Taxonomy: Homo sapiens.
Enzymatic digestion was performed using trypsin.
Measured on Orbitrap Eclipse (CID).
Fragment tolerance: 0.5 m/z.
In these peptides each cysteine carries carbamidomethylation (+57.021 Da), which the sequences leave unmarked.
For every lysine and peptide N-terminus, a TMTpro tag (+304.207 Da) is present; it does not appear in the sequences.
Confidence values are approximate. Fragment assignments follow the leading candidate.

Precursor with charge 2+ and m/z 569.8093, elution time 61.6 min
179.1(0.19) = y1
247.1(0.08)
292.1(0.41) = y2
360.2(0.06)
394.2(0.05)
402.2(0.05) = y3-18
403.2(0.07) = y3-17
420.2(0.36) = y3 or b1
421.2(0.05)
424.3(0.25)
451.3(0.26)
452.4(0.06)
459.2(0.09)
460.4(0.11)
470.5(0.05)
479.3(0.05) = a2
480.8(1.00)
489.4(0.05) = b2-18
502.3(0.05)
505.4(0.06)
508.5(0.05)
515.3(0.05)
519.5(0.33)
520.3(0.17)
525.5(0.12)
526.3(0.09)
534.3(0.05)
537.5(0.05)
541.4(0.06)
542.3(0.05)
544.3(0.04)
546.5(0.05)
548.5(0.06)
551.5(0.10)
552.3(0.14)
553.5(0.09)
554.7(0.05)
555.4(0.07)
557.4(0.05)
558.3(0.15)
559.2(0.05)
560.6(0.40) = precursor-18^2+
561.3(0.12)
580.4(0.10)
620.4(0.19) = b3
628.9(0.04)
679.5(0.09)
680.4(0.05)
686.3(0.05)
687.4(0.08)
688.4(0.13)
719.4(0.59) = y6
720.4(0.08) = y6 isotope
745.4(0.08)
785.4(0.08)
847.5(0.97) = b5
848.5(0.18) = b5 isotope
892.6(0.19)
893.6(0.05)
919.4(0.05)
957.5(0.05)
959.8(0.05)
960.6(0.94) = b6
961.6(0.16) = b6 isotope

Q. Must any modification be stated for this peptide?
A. No.

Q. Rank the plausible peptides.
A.
  DSIVQLC - 95%

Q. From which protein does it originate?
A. cAMP-dependent protein kinase type I-alpha regulatory subunit (PRKAR1A, P10644), residues 33 to 39.

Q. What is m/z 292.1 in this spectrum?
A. The peak at m/z 292.1 is the ion y2, which here means the last 2 residues (LC), charge 1+.